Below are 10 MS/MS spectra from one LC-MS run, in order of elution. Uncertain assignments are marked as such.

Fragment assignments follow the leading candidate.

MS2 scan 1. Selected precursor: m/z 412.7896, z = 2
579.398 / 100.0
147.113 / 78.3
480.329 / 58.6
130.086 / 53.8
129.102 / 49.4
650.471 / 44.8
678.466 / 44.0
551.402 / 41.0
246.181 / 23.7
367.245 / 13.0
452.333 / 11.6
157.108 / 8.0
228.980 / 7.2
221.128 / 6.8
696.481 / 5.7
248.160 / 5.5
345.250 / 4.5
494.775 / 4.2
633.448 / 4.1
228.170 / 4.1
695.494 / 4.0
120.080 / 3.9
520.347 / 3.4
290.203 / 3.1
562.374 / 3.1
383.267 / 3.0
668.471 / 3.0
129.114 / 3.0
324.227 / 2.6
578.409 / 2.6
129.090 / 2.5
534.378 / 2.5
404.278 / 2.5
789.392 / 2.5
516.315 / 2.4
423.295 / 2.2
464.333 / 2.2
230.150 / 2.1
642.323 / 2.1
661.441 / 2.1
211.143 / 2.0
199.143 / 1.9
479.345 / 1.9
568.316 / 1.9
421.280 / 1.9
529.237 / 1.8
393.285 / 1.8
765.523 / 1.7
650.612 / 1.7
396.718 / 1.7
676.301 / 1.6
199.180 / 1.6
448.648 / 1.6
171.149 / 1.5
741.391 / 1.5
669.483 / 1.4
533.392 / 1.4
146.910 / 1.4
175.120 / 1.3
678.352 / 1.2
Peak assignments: 147.11: y(1) +K, 246.18: y(2) +V, 345.25: y(3) +V, 668.47: y(6) +PLI, 367.25: b(3) +RPL, 480.33: b(4) +I, 579.40: b(5) +V, 290.20: b(5)^2, 678.47: b(6) +V, 129.10: y(1)-18, 130.09: y(1)-17, 228.17: y(2)-18, 562.37: b(5)-17, 661.44: b(6)-17, 129.11: a(1), 452.33: a(4), 551.40: a(5), 650.47: a(6), 404.28: p-17^2, 171.15: internal VV-28, 199.14: internal VV, 211.14: internal PL, 324.23: internal PLI, 423.30: internal PLIV
Likeliest peptide: RPLIVVK (0.80) or something else (0.20)

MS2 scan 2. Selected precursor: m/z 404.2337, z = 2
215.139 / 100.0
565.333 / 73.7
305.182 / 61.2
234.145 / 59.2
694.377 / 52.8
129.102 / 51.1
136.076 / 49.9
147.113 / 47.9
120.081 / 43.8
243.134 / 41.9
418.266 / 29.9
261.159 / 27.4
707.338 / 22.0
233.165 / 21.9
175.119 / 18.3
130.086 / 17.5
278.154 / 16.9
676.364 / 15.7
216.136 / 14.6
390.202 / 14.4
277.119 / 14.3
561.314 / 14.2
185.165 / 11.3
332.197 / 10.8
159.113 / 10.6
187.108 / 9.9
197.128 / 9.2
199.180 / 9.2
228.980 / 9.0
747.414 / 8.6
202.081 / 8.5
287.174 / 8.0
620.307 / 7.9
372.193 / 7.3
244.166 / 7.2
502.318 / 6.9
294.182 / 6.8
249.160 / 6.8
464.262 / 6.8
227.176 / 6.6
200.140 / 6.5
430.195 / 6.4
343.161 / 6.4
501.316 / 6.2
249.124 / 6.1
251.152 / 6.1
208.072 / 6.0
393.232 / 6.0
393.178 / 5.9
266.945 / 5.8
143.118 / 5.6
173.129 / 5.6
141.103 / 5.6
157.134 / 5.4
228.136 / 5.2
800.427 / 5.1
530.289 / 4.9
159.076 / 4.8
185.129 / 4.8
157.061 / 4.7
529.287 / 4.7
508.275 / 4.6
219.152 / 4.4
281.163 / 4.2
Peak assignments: 147.11: y(1) +K, 234.15: y(2) +S, 305.18: y(3) +A, 418.27: y(4) +L, 565.33: y(5) +F, 694.38: y(6) +E, 243.13: b(2) +LE, 390.20: b(3) +F, 129.10: y(1)-18, 130.09: y(1)-17, 216.14: y(2)-18, 287.17: y(3)-18, 676.36: y(6)-18, 372.19: b(3)-18, 215.14: a(2), 157.13: internal LA-28, 159.08: internal AS, 185.13: internal LA, 233.17: internal FL-28, 249.12: internal EF-28, 261.16: internal FL, 277.12: internal EF, 332.20: internal FLA, 120.08: immonium F
Likeliest peptide: LEFLASK (0.95)
Modifications: none
Precursor mass error: -1.2 ppm
Bond coverage: 6 of 6

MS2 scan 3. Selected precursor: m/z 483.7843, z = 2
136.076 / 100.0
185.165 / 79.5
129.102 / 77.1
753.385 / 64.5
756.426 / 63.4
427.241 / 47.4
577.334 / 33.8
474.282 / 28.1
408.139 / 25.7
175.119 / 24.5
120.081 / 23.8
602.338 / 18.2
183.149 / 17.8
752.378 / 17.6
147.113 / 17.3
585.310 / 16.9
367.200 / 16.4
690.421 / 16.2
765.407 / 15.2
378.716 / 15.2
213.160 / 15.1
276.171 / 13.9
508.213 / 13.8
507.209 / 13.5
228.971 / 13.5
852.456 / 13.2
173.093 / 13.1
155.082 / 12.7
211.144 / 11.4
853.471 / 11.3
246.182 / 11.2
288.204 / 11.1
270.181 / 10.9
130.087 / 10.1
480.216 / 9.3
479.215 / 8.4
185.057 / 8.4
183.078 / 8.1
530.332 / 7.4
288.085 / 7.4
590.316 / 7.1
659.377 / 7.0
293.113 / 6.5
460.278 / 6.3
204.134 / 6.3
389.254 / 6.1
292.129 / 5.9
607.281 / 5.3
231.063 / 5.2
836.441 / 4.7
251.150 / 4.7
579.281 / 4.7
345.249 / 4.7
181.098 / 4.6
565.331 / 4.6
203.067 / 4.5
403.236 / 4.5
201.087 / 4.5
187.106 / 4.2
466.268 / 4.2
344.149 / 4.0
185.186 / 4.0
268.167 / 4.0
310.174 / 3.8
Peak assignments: 175.12: y(1) +R, 530.33: y(4) +ILE, 659.38: y(5) +E, 756.43: y(6) +P, 378.72: y(6)^2, 853.47: y(7) +P, 427.24: y(7)^2, 211.14: b(2) +IP, 836.44: y(7)-17, 183.15: a(2)
Likeliest peptide: IPPEILER (0.80) or something else (0.20)

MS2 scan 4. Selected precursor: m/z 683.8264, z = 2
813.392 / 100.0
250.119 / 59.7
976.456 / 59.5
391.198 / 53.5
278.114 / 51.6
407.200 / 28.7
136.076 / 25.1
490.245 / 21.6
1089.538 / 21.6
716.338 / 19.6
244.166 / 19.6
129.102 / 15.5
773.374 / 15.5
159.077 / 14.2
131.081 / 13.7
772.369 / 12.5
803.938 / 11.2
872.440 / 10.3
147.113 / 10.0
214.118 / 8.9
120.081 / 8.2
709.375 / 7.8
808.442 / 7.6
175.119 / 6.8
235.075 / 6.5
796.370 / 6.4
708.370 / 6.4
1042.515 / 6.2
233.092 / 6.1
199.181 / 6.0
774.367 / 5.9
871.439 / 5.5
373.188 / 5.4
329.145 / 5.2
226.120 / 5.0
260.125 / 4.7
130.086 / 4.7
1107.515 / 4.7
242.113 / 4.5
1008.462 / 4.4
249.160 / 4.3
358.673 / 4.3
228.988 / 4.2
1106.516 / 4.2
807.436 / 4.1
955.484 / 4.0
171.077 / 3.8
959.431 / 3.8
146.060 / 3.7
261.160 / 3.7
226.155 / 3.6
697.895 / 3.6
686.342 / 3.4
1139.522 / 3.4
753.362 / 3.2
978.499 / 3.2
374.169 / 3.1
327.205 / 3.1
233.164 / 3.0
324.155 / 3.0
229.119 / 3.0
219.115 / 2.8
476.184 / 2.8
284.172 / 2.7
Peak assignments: 175.12: y(1) +R, 490.25: y(4) +PSM, 716.34: y(6) +PE, 358.67: y(6)^2, 813.39: y(7) +P, 407.20: y(7)^2, 976.46: y(8) +Y, 1089.54: y(9) +I, 278.11: b(2) +NY, 391.20: b(3) +I, 796.37: y(7)-17, 959.43: y(8)-17, 373.19: b(3)-18, 374.17: b(3)-17, 250.12: a(2), 324.16: internal PPE, 136.08: immonium Y
Likeliest peptide: NYIYPPEPSMR (0.95)
Modifications: none
Precursor mass error: -0.3 ppm
Bond coverage: 6 of 10

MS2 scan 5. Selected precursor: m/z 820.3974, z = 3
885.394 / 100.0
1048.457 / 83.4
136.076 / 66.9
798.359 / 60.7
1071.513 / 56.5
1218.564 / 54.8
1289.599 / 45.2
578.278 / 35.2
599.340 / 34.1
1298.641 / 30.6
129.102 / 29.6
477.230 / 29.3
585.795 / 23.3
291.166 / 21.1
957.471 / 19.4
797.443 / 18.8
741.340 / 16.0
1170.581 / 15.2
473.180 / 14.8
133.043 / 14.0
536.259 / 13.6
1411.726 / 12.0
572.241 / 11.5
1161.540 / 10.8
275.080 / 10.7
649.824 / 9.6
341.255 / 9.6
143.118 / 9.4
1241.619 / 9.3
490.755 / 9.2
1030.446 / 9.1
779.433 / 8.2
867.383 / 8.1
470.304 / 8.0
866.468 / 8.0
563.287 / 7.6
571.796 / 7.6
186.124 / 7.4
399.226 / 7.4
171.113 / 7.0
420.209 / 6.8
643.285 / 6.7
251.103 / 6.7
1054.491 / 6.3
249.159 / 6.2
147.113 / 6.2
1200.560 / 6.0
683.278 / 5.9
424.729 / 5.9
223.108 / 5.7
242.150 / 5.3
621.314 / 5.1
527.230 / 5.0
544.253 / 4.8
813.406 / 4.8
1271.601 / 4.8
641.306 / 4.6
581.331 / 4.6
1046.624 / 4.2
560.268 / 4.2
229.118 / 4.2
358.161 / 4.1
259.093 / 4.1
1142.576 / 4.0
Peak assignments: none made
Likeliest peptide: none found

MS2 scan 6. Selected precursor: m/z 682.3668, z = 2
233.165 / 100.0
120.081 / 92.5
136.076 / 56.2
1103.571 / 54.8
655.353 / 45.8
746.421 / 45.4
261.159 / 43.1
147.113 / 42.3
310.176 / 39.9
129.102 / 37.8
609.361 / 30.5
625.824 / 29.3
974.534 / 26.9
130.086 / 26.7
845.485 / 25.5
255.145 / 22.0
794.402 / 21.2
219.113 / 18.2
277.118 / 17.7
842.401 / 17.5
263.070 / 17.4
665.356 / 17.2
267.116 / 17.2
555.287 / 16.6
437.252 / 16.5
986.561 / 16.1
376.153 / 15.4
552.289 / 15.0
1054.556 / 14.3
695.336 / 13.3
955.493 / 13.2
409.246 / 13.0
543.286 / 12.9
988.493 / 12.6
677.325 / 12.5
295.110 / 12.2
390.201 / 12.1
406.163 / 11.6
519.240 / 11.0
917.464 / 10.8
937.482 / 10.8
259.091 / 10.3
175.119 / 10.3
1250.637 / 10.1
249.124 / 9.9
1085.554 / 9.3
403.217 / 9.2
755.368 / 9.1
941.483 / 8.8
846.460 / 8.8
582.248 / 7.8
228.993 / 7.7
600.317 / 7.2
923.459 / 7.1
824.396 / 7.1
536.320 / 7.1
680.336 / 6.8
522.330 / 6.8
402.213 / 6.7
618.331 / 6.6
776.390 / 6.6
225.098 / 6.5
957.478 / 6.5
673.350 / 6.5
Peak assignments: none made
Likeliest peptide: no peptide assigned

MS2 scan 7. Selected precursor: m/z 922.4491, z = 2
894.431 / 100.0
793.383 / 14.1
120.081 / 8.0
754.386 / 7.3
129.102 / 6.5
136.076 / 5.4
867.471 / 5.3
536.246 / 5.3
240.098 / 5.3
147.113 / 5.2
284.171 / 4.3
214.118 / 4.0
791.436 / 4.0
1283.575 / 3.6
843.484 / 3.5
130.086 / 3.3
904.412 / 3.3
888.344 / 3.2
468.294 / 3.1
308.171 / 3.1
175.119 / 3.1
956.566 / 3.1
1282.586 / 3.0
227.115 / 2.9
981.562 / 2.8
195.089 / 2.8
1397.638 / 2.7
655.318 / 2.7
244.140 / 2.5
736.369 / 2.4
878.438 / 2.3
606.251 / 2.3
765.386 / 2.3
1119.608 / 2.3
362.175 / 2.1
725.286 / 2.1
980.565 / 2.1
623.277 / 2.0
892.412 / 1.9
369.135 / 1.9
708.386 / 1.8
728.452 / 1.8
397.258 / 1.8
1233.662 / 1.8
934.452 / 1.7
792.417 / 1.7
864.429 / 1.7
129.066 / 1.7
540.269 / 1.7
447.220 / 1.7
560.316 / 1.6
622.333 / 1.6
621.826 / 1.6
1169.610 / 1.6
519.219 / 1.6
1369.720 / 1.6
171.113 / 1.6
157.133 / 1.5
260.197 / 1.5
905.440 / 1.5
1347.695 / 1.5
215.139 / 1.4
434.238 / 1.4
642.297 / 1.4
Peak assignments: none made
Likeliest peptide: unknown
Some peaks fit a peptide that may have been co-isolated: HGIPSYVILLTDGNPTDDTNVETYK (3+), giving 147.11: y(1), 195.09: b(2), 308.17: b(3), 540.27: y(4), 655.32: b(6), 754.39: b(7), 867.47: b(8), 1282.59: y(11)

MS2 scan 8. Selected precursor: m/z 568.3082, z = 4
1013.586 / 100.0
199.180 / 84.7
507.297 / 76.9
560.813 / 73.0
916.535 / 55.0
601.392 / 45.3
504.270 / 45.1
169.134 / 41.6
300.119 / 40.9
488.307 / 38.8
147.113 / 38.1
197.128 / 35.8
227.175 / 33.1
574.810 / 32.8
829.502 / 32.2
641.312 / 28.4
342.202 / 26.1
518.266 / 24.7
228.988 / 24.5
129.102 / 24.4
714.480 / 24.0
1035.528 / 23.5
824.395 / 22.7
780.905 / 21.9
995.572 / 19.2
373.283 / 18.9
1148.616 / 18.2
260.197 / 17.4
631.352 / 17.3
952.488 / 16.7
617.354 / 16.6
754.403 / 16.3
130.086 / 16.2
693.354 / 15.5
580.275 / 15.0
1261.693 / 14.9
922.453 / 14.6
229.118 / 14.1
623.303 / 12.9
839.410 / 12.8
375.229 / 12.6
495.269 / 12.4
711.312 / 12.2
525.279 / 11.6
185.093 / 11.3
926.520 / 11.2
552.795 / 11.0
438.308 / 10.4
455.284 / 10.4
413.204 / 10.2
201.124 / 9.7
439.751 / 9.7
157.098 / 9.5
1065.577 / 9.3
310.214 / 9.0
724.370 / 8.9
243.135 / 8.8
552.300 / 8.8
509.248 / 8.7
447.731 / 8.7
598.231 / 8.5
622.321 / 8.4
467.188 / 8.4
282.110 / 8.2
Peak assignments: none made
Likeliest peptide: no reliable match

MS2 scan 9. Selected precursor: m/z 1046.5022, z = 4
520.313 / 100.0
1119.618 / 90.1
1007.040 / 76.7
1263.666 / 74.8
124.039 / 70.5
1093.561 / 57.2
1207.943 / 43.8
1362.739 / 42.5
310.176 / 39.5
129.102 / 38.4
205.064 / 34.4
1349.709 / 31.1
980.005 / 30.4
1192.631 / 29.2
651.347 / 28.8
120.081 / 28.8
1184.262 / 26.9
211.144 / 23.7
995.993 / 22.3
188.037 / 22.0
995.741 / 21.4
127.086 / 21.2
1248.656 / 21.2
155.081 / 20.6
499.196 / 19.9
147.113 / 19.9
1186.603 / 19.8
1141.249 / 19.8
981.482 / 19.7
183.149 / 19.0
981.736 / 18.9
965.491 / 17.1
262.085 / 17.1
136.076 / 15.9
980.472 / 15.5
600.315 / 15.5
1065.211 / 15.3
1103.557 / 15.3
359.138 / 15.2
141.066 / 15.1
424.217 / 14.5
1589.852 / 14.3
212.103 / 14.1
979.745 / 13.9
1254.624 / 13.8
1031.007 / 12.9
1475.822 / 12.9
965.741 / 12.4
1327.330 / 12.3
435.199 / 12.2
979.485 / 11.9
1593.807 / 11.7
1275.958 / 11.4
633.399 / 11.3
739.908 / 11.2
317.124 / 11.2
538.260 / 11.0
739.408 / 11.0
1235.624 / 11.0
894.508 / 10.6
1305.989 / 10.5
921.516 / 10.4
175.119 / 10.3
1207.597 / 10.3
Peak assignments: none made
Likeliest peptide: no confident match

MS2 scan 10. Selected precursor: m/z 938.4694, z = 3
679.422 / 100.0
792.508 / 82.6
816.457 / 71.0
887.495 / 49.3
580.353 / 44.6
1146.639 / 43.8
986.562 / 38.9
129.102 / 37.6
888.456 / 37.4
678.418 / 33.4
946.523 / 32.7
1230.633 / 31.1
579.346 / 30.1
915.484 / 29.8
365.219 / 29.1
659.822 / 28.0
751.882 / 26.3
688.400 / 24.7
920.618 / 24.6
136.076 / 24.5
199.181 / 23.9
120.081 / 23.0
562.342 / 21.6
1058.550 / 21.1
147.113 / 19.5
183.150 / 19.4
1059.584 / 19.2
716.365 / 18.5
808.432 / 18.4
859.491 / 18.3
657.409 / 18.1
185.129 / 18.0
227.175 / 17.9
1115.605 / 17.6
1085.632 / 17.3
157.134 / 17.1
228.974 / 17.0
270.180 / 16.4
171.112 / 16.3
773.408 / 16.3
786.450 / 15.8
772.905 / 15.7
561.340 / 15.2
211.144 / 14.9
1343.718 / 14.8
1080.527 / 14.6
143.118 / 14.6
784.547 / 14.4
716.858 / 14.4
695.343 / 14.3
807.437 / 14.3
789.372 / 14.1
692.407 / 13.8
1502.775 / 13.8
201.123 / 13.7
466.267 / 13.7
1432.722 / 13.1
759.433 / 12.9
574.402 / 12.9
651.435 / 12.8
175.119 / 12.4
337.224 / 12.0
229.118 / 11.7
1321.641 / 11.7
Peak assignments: none made
Likeliest peptide: unassigned

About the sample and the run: Sample conditions: organism: Metallosphaera javensis and Candidatus Micrarchaeota ARM-1; material: whole cells; treatment: co-culture with symbiont ARM-1. Enzymatic digestion was performed using trypsin. Tandem mass spectra were obtained on Orbitrap Exploris 480 by means of HCD fragmentation.